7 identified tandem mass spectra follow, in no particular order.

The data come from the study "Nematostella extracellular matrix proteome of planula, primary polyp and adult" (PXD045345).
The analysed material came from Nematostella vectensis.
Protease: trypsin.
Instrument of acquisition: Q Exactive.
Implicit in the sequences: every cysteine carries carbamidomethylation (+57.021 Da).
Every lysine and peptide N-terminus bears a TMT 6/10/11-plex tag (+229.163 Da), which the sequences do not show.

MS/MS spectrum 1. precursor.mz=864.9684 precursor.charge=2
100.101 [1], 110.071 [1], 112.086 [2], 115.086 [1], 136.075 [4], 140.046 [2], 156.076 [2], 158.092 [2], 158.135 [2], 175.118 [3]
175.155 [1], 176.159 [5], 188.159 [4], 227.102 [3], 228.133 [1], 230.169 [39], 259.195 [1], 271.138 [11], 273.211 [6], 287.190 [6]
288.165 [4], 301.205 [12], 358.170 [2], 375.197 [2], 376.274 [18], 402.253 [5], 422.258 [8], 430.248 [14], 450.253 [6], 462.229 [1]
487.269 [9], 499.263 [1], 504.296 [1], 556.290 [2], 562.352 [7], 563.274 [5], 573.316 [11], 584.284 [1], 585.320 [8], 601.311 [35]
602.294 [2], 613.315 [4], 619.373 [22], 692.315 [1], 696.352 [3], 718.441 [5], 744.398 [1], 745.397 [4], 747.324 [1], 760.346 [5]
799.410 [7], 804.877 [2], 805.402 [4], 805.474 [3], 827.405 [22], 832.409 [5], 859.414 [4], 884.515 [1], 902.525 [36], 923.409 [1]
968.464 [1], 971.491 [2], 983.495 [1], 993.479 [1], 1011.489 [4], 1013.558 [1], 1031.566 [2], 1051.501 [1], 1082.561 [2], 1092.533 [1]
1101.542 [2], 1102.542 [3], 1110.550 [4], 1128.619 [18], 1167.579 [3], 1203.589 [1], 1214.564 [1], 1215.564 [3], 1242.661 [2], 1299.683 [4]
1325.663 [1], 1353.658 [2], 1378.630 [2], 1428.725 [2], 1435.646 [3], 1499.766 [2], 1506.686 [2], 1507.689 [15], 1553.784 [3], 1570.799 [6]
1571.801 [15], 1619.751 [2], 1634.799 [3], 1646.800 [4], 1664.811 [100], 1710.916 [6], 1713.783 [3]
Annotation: 376.274 y(1) +K, 562.352 y(2) +W, 619.373 y(3) +G, 718.441 y(4) +V, 805.474 y(5) +S, 902.525 y(6) +P, 1031.566 y(7) +E, 1128.619 y(8) +P, 1242.661 y(9) +N, 1299.683 y(10) +G, 1428.725 y(11) +E, 301.205 b(1) +A, 430.248 b(2) +E, 487.269 b(3) +G, 601.311 b(4) +N, 827.405 b(6) +PE, 1011.489 b(8) +PS, 1110.550 b(9) +V, 1167.579 b(10) +G, 1353.658 b(11) +W, 884.515 y(6)-H2O, 1013.558 y(7)-H2O, 613.315 y(9)-NH3(2+), 584.284 b(4)-NH3, 993.479 b(8)-H2O, 273.211 a(1), 402.253 a(2), 573.316 a(4), 799.410 a(6), 983.495 a(8), 1082.561 a(9), 1325.663 a(11), 227.102 internal PE, 230.169 intact tag
Best match: AEGNPEPSVGWK (prob. 99%)
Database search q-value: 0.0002
Protein match: Ig-like domain-containing protein (NEMVEDRAFT_v1g6574, A7T5N3)

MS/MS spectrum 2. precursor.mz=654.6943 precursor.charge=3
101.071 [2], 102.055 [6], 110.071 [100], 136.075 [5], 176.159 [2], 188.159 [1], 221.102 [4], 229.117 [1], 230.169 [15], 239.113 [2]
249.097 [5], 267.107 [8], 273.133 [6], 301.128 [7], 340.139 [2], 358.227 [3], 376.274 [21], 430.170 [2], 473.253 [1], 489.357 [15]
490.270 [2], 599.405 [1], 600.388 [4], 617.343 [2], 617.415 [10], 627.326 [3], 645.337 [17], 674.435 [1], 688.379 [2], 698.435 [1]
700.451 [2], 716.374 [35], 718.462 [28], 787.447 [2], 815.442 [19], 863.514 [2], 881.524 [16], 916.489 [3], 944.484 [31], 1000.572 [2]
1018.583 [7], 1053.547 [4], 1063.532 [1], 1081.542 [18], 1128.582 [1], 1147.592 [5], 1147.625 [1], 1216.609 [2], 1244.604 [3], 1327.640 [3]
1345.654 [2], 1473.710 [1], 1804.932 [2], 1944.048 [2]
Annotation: 376.274 y(1) +K, 489.357 y(2) +L, 617.415 y(3) +Q, 718.462 y(4) +T, 881.524 y(5) +Y, 1018.583 y(6) +H, 1147.625 y(7) +E, 473.253 b(3) +EGG, 645.337 b(5) +TA, 716.374 b(6) +A, 815.442 b(7) +V, 944.484 b(8) +E, 1081.542 b(9) +H, 1244.604 b(10) +Y, 1345.654 b(11) +T, 1473.710 b(12) +Q, 599.405 y(3)-H2O, 600.388 y(3)-NH3, 700.451 y(4)-H2O, 863.514 y(5)-H2O, 1000.572 y(6)-H2O, 627.326 b(5)-H2O, 1063.532 b(9)-H2O, 1327.640 b(11)-H2O, 617.343 a(5), 688.379 a(6), 787.447 a(7), 916.489 a(8), 1053.547 a(9), 1216.609 a(10), 229.117 internal VE, 239.113 internal EH-CO, 249.097 internal EH-H2O, 267.107 internal EH, 273.133 internal HY-CO, 301.128 internal HY, 430.170 internal EHY, 101.071 imm Q, 102.055 imm E, 110.071 imm H, 136.075 imm Y, 230.169 intact tag
Best match: EGGTAAVEHYTQLK (prob. 99%)
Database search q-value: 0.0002
Protein match: Aldehyde dehydrogenase domain-containing protein (NEMVEDRAFT_v1g192075, A7SPJ4)

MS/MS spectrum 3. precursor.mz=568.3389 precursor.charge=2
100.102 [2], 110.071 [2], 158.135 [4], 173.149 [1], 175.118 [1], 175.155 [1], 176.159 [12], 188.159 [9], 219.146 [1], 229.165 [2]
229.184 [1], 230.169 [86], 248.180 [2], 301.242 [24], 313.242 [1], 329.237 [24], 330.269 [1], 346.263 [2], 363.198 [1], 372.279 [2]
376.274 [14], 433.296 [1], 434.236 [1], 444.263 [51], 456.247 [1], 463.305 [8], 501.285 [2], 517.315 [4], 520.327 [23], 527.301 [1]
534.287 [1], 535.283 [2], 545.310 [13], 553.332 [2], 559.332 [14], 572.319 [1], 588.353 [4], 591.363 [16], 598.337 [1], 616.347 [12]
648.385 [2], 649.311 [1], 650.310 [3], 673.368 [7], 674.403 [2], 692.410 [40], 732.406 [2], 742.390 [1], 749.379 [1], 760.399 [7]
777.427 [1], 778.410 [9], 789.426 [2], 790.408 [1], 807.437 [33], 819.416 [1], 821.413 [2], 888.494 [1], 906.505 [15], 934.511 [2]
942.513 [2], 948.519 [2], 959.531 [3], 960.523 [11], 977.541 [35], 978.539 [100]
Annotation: 376.274 y(1) +K, 463.305 y(2) +S, 520.327 y(3) +G, 591.363 y(4) +A, 692.410 y(5) +T, 807.437 y(6) +D, 329.237 b(1) +V, 444.263 b(2) +D, 545.310 b(3) +T, 616.347 b(4) +A, 673.368 b(5) +G, 760.399 b(6) +S, 674.403 y(5)-H2O, 789.426 y(6)-H2O, 790.408 y(6)-NH3, 527.301 b(3)-H2O, 598.337 b(4)-H2O, 742.390 b(6)-H2O, 301.242 a(1), 517.315 a(3), 588.353 a(4), 732.406 a(6), 559.332 precursor-H2O(2+), 230.169 intact tag
Best match: VDTAGSK (prob. 99%)
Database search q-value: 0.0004

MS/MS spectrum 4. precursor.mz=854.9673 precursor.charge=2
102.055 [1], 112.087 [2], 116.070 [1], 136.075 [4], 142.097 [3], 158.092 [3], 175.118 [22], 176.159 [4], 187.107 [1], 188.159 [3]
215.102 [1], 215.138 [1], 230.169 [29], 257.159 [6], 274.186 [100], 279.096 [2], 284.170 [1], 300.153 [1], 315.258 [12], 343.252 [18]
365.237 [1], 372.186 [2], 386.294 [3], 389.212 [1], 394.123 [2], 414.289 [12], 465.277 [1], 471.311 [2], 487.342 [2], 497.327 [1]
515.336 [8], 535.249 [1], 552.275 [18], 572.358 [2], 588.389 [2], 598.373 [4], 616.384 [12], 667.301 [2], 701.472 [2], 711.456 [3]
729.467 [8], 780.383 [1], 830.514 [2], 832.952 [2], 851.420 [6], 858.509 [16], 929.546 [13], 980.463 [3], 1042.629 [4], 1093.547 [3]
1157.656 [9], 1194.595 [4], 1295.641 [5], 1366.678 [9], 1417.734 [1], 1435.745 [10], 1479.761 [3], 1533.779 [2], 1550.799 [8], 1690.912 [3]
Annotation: 175.118 y(1) +R, 274.186 y(2) +V, 389.212 y(3) +D, 552.275 y(4) +Y, 667.301 y(5) +D, 780.383 y(6) +I, 851.420 y(7) +A, 980.463 y(8) +E, 1093.547 y(9) +I, 1194.595 y(10) +T, 1295.641 y(11) +T, 1366.678 y(12) +A, 343.252 b(1) +L, 414.289 b(2) +A, 515.336 b(3) +T, 616.384 b(4) +T, 729.467 b(5) +I, 858.509 b(6) +E, 929.546 b(7) +A, 1042.629 b(8) +I, 1157.656 b(9) +D, 1435.745 b(11) +YD, 158.092 y(1)-NH3, 257.159 y(2)-NH3, 372.186 y(3)-NH3, 535.249 y(4)-NH3, 497.327 b(3)-H2O, 598.373 b(4)-H2O, 711.456 b(5)-H2O, 1417.734 b(11)-H2O, 315.258 a(1), 386.294 a(2), 487.342 a(3), 588.389 a(4), 701.472 a(5), 830.514 a(6), 187.107 internal DV-CO, 215.102 internal DV, 215.138 internal TI, 279.096 internal DY, 300.153 internal AID, 394.123 internal DYD, 102.055 imm E, 112.087 imm R-NH3, 136.075 imm Y, 230.169 intact tag
Best match: LATTIEAIDYDVR (prob. 99%)
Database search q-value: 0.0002
Protein match: Radial spoke head protein 9 homolog (NEMVEDRAFT_v1g149996, A7T8C0)

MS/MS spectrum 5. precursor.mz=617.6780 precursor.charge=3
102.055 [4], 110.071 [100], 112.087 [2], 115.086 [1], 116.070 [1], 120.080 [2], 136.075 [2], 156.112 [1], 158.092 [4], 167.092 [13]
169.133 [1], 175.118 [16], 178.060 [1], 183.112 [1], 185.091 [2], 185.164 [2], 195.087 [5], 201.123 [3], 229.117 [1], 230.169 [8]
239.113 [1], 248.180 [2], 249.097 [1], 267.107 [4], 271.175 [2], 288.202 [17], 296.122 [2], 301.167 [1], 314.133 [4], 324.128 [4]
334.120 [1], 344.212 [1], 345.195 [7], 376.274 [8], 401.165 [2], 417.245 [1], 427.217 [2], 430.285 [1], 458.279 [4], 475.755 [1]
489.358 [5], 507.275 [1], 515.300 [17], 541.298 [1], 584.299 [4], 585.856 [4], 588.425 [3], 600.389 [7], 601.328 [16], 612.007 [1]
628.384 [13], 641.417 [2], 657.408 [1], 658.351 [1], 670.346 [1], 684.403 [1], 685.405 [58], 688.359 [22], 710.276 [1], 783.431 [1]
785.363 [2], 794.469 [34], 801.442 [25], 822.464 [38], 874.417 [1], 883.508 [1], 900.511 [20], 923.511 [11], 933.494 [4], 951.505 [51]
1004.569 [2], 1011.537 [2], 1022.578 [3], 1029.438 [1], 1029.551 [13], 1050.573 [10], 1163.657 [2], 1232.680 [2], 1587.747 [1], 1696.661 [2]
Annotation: 175.118 y(1) +R, 288.202 y(2) +L, 417.245 y(3) +E, 601.328 y(5) +PS, 301.167 y(5)(2+), 688.359 y(6) +S, 801.442 y(7) +L, 900.511 y(8) +V, 1029.551 y(9) +E, 345.195 b(1) +D, 458.279 b(2) +L, 515.300 b(3) +G, 628.384 b(4) +I, 685.405 b(5) +G, 822.464 b(6) +H, 951.505 b(7) +E, 1050.573 b(8) +V, 1163.657 b(9) +L, 158.092 y(1)-NH3, 271.175 y(2)-NH3, 584.299 y(5)-NH3, 670.346 y(6)-H2O, 783.431 y(7)-H2O, 1011.537 y(9)-H2O, 933.494 b(7)-H2O, 1232.680 b(10)-H2O, 430.285 a(2), 600.389 a(4), 657.408 a(5), 794.469 a(6), 923.511 a(7), 1022.578 a(8), 167.092 internal GH-CO, 183.112 internal LS-H2O, 185.091 internal SP, 195.087 internal GH, 201.123 internal LS, 229.117 internal EV, 239.113 internal HE-CO, 249.097 internal HE-H2O, 267.107 internal HE, 296.122 internal PSE-H2O, 314.133 internal PSE, 324.128 internal GHE, 401.165 internal SPSE, 427.217 internal PSEL, 102.055 imm E, 110.071 imm H, 112.087 imm R-NH3, 230.169 intact tag
Best match: DLGIGHEVLSPSELR (prob. 99%)
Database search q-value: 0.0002
Protein match: FAD dependent oxidoreductase domain-containing protein (NEMVEDRAFT_v1g161912, A7RRI9)

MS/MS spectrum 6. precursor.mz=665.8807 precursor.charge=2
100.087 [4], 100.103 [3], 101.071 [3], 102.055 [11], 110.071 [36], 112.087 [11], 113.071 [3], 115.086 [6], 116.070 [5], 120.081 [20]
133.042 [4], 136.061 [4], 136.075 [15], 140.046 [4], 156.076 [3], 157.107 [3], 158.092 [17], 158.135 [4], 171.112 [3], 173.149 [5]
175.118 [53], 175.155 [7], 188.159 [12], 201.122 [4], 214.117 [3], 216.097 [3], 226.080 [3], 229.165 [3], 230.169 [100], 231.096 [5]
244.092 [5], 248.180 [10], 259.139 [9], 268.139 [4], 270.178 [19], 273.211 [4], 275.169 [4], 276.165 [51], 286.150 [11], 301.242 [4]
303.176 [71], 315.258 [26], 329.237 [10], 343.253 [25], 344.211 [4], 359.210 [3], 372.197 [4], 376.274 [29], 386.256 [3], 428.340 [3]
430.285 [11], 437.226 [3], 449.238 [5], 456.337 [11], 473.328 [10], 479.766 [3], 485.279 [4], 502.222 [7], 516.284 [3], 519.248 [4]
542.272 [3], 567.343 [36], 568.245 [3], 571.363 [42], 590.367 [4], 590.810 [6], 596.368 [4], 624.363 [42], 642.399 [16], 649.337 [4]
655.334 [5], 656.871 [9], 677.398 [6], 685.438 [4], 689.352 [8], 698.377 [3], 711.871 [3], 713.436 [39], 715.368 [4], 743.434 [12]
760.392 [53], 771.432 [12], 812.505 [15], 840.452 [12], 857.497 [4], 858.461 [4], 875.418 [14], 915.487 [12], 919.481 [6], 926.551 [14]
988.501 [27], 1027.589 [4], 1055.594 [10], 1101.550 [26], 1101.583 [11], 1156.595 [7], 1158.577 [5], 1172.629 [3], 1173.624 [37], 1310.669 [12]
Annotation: 175.118 y(1) +R, 276.165 y(2) +T, 519.248 y(4) +NE, 689.352 y(6) +AV, 760.392 y(7) +A, 875.418 y(8) +D, 988.501 y(9) +L, 343.253 b(1) +L, 456.337 b(2) +L, 571.363 b(3) +D, 642.399 b(4) +A, 713.436 b(5) +A, 812.505 b(6) +V, 926.551 b(7) +N, 1055.594 b(8) +E, 157.107 y(1)-H2O, 158.092 y(1)-NH3, 259.139 y(2)-NH3, 502.222 y(4)-NH3, 315.258 a(1), 428.340 a(2), 685.438 a(5), 1027.589 a(8), 656.871 precursor-H2O(2+), 102.055 imm E, 112.087 imm R-NH3, 230.169 intact tag
Best match: LLDAAVNETR (prob. 99%)
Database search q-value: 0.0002
Protein match: E3 ubiquitin-protein ligase TRIM71 (NEMVEDRAFT_v1g143095, A7T2G3)

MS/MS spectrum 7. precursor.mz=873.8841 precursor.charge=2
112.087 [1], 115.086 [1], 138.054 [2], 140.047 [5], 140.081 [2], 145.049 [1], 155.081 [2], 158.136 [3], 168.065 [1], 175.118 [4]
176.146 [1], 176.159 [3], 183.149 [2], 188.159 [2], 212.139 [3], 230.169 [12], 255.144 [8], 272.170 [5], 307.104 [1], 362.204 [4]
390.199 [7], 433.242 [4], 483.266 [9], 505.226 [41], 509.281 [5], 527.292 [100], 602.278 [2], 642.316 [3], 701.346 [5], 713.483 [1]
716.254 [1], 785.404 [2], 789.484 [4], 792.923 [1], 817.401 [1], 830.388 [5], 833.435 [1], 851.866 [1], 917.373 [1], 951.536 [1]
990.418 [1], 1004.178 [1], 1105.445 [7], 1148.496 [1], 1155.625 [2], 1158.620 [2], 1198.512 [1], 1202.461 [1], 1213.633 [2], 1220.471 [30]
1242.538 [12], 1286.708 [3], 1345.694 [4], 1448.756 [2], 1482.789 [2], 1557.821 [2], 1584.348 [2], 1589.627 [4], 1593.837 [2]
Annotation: 175.118 y(1) +R, 272.170 y(2) +P, 527.292 y(5) +PGT, 642.316 y(6) +D, 917.373 y(8) +CD, 1242.538 y(11) +PVE, 390.199 b(1) +C, 505.226 b(2) +D, 602.278 b(3) +P, 701.346 b(4) +V, 830.388 b(5) +E, 990.418 b(6) +C, 1105.445 b(7) +D, 1220.471 b(8) +D, 255.144 y(2)-NH3, 509.281 y(5)-H2O, 1202.461 b(8)-H2O, 362.204 a(1), 155.081 internal PG, 716.254 internal PVECDD, 112.087 imm R-NH3, 230.169 intact tag
Best match: CDPVECDDPGTPR (prob. 99%)
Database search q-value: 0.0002
Protein match: Sushi domain-containing protein (NEMVEDRAFT_v1g98279, A7RZ29)